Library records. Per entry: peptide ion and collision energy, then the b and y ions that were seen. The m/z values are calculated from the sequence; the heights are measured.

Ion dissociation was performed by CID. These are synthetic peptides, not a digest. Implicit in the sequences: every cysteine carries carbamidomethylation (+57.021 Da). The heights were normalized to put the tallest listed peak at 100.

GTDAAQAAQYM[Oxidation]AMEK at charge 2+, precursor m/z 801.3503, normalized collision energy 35
274.103;1.8% b3+
276.155;6.5% y2+
345.140;9.9% b4+
407.196;7.5% y3+
416.178;14.0% b5+
458.699;2.5% y7++
478.233;13.5% y4+
494.217;0.8% y8++
529.736;4.6% y9++
544.236;12.0% b6+
615.273;31.9% b7+
625.268;23.2% y5+
629.284;9.4% y11++
664.802;4.2% y12++
686.310;27.1% b8+
722.316;5.4% y13++
772.840;40.0% y14++
788.332;39.2% y6+
814.369;6.7% b9+
916.390;56.1% y7+
977.432;14.7% b10+
987.427;100.0% y8+
1058.464;83.2% y9+
1124.468;11.3% b11+
1186.523;42.4% y10+
1195.505;10.1% b12+
1257.560;16.1% y11+
1326.545;11.5% b13+
1328.597;2.5% y12+
1455.588;19.7% b14+

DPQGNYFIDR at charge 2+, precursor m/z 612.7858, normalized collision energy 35
175.119;1.5% y1+
213.087;5.1% b2+
290.146;18.9% y2+
341.146;6.8% b3+
357.184;0.7% y5++
398.167;7.6% b4+
403.230;23.1% y3+
414.206;0.7% y6++
506.746;34.4% y8++
512.210;14.7% b5+
550.298;39.8% y4+
555.272;40.7% y9++
675.273;16.3% b6+
713.362;25.8% y5+
822.342;9.7% b7+
827.405;21.4% y6+
884.426;100.0% y7+
935.426;10.5% b8+
1012.485;14.5% y8+
1050.453;7.0% b9+

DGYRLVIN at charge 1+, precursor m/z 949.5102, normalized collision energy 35
336.119;0.3% b3+
345.213;0.1% y3+
458.297;0.6% y4+
492.220;4.3% b4+
605.304;2.5% b5+
614.398;0.9% y5+
704.373;9.6% b6+
777.462;1.8% y6+
817.457;86.4% b7+
834.483;100.0% y7+

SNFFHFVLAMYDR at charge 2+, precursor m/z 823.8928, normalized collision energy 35
349.151;17.1% b3+
434.223;0.7% y7++
453.209;11.2% y3+
496.219;3.5% b4+
496.753;3.0% b8++
532.272;2.6% b9++
576.287;25.2% y9++
584.250;28.1% y4+
597.792;5.7% b10++
633.278;35.0% b5+
655.287;49.5% y5+
679.324;3.3% b11++
723.355;39.2% y11++
736.837;3.6% b12++
768.371;64.5% y6+
780.346;50.3% b6+
780.377;50.3% y12++
867.439;67.8% y7+
879.415;29.7% b7+
992.499;19.5% b8+
1014.508;100.0% y8+
1063.536;31.7% b9+
1151.567;75.1% y9+
1194.576;15.4% b10+
1298.635;18.1% y10+
1357.640;3.2% b11+
1472.667;12.4% b12+

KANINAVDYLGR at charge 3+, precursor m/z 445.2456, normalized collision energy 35
173.116;1.2% y3++
175.119;1.8% y1+
200.139;1.0% b2+
214.137;0.1% b4++
232.140;18.4% y2+
254.648;6.6% y4++
271.158;3.2% b5++
306.677;14.8% b6++
312.161;14.2% y5++
314.182;0.9% b3+
345.224;16.1% y3+
356.211;65.2% b7++
361.695;12.6% y6++
397.214;3.0% y7++
413.725;28.2% b8++
427.266;12.5% b4+
454.235;0.3% y8++
495.256;12.8% b9++
508.288;17.9% y4+
510.777;2.1% y9++
541.309;3.9% b5+
551.798;29.9% b10++
580.309;3.7% b11++
603.317;2.9% y11++
612.346;46.8% b6+
623.315;100.0% y5+
711.415;8.6% b7+
722.383;2.3% y6+
793.420;1.9% y7+
826.442;6.8% b8+
989.505;2.0% b9+

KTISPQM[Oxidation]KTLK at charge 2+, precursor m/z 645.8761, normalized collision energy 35
230.150;2.5% b2+
260.197;3.8% y2+
264.163;1.3% b5++
328.192;1.4% b6++
343.234;7.4% b3+
361.245;6.1% y3+
382.720;0.2% y6++
430.266;11.2% b4+
431.247;7.7% y7++
465.758;2.0% b8++
474.763;24.0% y8++
489.340;3.6% y4+
516.281;13.4% b9++
527.319;5.1% b5+
531.305;22.5% y9++
572.823;44.2% b10++
581.829;100.0% y10++
655.377;1.7% b6+
764.433;3.9% y6+
802.413;7.5% b7+
861.486;43.5% y7+
930.508;16.6% b8+
948.518;46.3% y8+
1031.555;4.2% b9+
1061.602;19.7% y9+
1144.639;14.4% b10+
1162.650;16.6% y10+

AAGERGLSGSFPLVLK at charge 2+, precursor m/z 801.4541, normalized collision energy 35
260.197;11.9% y2+
329.146;0.7% b4+
359.265;11.4% y3+
400.206;0.5% b9++
472.349;2.4% y4+
474.282;1.3% y9++
485.247;9.0% b5+
517.257;3.2% b11++
542.268;9.1% b6+
559.334;1.2% y11++
565.783;28.2% b12++
569.402;36.6% y5+
622.325;24.7% b13++
637.385;14.2% y12++
655.352;13.0% b7+
671.859;25.6% b14++
701.906;1.5% y13++
716.471;8.0% y6+
728.401;5.7% b15++
730.417;6.1% y14++
742.384;9.1% b8+
765.936;3.6% y15++
860.524;6.5% y8+
886.438;13.6% b10+
947.556;9.9% y9+
1033.506;100.0% b11+
1060.640;1.9% y10+
1117.662;11.5% y11+
1130.559;2.8% b12+
1243.643;46.3% b13+
1273.763;0.2% y12+
1342.711;72.7% b14+
1402.805;0.3% y13+
1455.795;36.9% b15+

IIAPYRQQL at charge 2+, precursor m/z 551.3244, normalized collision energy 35
227.175;41.9% b2+
260.160;1.0% y2+
298.213;34.3% b3+
354.195;1.2% y5++
388.219;1.2% y3+
395.265;0.8% b4+
402.722;44.3% y6++
421.748;1.3% b7++
438.240;100.0% y7++
485.777;36.9% b8++
494.782;37.1% y8++
544.320;4.9% y4+
558.329;0.4% b5+
707.383;1.8% y5+
714.430;2.2% b6+
804.436;88.5% y6+
842.488;2.2% b7+
875.473;73.4% y7+
970.547;2.3% b8+
988.557;1.5% y8+

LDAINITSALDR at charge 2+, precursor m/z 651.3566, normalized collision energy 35
229.118;7.9% b2+
290.146;8.0% y2+
300.155;18.9% b3+
388.219;0.6% y7++
403.230;13.1% y3+
413.239;14.3% b4+
445.241;1.9% y8++
474.267;17.0% y4+
501.783;2.1% y9++
527.282;23.4% b5+
537.301;14.9% y10++
561.299;32.2% y5+
594.815;6.9% y11++
640.366;38.5% b6+
662.347;100.0% y6+
741.414;12.1% b7+
775.431;41.1% y7+
828.446;8.2% b8+
889.474;88.8% y8+
899.483;9.1% b9+
1002.558;13.5% y9+
1012.567;8.9% b10+
1073.595;11.0% y10+
1127.594;7.9% b11+
1188.622;2.2% y11+

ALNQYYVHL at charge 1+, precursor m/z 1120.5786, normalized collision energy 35
368.229;3.4% y3+
427.230;1.4% b4+
531.293;11.3% y4+
590.293;5.7% b5+
694.356;7.9% y5+
753.357;11.4% b6+
822.414;2.6% y6+
852.425;24.4% b7+
936.457;7.7% y7+
989.484;100.0% b8+
1049.542;1.4% y8+

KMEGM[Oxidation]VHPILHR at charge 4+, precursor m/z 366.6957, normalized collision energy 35
104.731;0.1% y2+++
156.593;2.6% y2++
175.119;7.8% y1+
195.096;0.7% b3++
212.471;0.8% y5+++
213.135;1.4% y3++
223.607;1.0% b4++
258.157;2.8% y6+++
260.143;1.2% b2+
269.677;0.8% y4++
277.128;0.4% b7+++
291.180;1.7% y7+++
297.125;2.0% b5++
309.479;1.7% b8+++
312.178;16.8% y2+
318.203;16.0% y5++
340.192;4.9% y8+++
346.659;100.0% b6++
359.199;3.5% y9+++
386.732;9.8% y6++
389.185;3.8% b3+
402.213;2.5% y10+++
415.188;3.1% b7++
425.262;9.5% y3+
436.267;12.7% y7++
445.894;31.3% y11+++
446.207;33.7% b4+
463.715;6.9% b8++
509.784;1.7% y8++
520.257;9.4% b9++
538.295;20.0% y9++
538.346;20.0% y4+
576.799;2.9% b10++
602.816;10.2% y10++
635.399;5.9% y5+
645.328;0.1% b11++
668.337;0.1% y11++
692.311;0.5% b6+
772.458;0.3% y6+
829.370;0.1% b7+
871.526;0.1% y7+